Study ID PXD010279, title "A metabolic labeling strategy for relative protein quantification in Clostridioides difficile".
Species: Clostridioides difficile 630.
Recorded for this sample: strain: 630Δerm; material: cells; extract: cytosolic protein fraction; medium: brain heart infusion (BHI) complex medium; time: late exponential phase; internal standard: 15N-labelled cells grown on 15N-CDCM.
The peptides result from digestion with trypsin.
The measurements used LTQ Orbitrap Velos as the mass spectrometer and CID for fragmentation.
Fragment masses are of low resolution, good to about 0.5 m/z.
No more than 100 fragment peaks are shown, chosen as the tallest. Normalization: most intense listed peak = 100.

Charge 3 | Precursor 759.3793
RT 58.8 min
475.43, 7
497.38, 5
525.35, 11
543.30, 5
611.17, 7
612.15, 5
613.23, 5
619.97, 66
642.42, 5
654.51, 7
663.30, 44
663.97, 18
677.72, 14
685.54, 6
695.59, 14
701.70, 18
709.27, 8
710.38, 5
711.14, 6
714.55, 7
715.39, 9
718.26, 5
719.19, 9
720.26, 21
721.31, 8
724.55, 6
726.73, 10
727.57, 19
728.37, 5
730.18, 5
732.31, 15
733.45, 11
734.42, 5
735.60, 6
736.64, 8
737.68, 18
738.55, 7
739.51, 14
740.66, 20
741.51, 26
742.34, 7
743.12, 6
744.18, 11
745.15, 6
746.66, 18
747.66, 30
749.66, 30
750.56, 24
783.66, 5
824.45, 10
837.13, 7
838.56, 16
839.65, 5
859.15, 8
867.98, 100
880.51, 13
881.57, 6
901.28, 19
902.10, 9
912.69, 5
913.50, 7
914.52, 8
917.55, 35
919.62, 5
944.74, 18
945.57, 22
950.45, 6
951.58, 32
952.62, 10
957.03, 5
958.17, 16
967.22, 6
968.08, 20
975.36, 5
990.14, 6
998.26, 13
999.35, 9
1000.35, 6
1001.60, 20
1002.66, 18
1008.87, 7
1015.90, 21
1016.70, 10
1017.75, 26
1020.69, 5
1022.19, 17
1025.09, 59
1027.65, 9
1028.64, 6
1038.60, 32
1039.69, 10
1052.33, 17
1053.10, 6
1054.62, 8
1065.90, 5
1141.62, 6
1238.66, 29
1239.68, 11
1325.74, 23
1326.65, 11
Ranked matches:
1. NKPVGQDVISPSC(+71.04)FEEIQSK	99%
Modified residues: propionamide on C13; Formula: C98H158N26O34S; Precursor mass error: +0.3 ppm; Explained intensity: 31%; Backbone bonds with an ion: 13 of 19; Source protein: Oxidative stress glutamate synthase (CD630_08280, Q18A21); Species: Clostridioides difficile; Neutral mass: 2275.116 Da; Order not shown by the fragments: N1-K2, P3-V4, G5-D7, F14-E15, S19-K20
Assigned peaks: y4+ at 475.43, y10++ at 619.97, y11++ at 663.30, y12++ at 720.26, b7+ at 739.51, b15++ at 837.13, b8+ at 838.56, b8+ 13C at 839.65, y7+ at 880.51, y7+ 13C at 881.57, y16++ at 919.62, b9+ at 951.58, b9+ 13C at 952.62, b17++ at 958.17, y18++ at 1017.75, b18++ at 1022.19, b10+ at 1038.60, b10+ 13C at 1039.69, y8+ at 1054.62, y9+ at 1141.62, y10+ at 1238.66, y10+ 13C at 1239.68, y11+ at 1325.74, y11+ 13C at 1326.65